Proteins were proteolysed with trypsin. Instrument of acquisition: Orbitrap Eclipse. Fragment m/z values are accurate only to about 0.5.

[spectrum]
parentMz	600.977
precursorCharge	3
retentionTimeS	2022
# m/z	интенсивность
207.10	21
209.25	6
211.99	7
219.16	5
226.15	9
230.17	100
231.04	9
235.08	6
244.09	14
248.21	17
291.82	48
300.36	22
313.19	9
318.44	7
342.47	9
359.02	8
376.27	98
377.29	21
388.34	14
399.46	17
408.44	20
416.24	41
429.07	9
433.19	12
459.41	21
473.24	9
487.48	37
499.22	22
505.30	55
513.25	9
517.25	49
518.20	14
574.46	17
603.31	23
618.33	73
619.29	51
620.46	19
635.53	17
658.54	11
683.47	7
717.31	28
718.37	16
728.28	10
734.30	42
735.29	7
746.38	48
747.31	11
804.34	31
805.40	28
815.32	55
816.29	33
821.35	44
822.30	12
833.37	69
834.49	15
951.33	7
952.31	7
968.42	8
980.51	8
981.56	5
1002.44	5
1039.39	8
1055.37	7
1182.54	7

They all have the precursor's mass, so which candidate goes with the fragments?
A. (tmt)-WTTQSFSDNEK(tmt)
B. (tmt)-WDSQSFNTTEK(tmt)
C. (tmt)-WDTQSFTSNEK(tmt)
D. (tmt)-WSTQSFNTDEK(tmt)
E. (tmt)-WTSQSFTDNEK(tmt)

A, that is, (tmt)-WTTQSFSDNEK(tmt).

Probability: 99%
Assignments: 376.27 = y1; 377.29 = y1 M+1; 416.24 = b1; 499.22 = b2-H2O; 505.30 = y2; 517.25 = b2; 518.20 = b2 M+1; 618.33 = b3; 619.29 = y3; 620.46 = y3 M+1; 717.31 = y4-NH3; 718.37 = y4-NH3 M+1; 728.28 = b4-H2O; 734.30 = y4; 735.29 = y4 M+1; 746.38 = b4; 747.31 = b4 M+1; 821.35 = y5; 822.30 = y5 M+1; 833.37 = b5; 834.49 = b5 M+1; 951.33 = y6-NH3; 968.42 = y6; 980.51 = b6; 981.56 = b6 M+1; 1055.37 = y7; 1182.54 = b8